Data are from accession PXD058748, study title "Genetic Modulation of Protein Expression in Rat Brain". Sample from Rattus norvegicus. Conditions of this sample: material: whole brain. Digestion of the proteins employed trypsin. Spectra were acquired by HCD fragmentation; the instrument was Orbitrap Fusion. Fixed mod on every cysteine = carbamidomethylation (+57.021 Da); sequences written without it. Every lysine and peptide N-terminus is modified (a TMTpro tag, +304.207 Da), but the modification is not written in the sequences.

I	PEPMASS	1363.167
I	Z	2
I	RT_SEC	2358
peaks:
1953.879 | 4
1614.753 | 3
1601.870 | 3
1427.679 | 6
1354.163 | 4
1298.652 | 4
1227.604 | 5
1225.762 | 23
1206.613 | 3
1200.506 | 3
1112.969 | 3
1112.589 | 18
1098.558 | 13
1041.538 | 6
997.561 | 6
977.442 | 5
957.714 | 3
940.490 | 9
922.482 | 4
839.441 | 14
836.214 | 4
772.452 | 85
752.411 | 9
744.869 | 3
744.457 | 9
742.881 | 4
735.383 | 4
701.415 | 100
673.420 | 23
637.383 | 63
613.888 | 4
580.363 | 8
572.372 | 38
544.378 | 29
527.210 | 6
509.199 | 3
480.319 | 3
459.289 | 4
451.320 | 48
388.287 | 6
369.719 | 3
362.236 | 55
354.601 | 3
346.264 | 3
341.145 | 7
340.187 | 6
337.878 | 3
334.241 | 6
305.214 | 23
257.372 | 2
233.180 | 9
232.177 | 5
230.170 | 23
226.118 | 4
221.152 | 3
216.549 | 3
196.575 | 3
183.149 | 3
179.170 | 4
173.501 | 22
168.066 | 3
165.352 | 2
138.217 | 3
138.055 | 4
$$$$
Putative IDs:
1) GPLEAPQDGEAEEGTTSDGEK [firm, 99%]
PTMs: only the fixed ones | Molecular formula: C101[13C]14H183N25[15N]4O46 | Theoretical neutral mass: 2724.3223 Da | Intensity explained: 79% | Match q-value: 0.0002 | Organism: Rattus norvegicus | Neutral mass: 2724.319 Da
Assignments:
b4	701.415
b5	772.452
y3	637.383
b1	362.236
y1	451.320
b3	572.372
a3	544.378
tag ion	305.214
a4	673.420
b8	1112.589
y5	839.441
y8	1098.558
y4	752.411
a5	744.457
y6	940.490
y2	580.363
internal-PQD	341.145
b7	997.561
internal-PLE	340.187
y7	1041.538
a1	334.241
internal-PQDGE	527.210
y11	1427.679
y9	1227.604
y16 2+	977.442
internal-PQ	226.118
y16	1953.879
b10	1298.652
parent-H2O 2+	1354.163
y6-H2O	922.482
y4-NH3	735.383
b2	459.289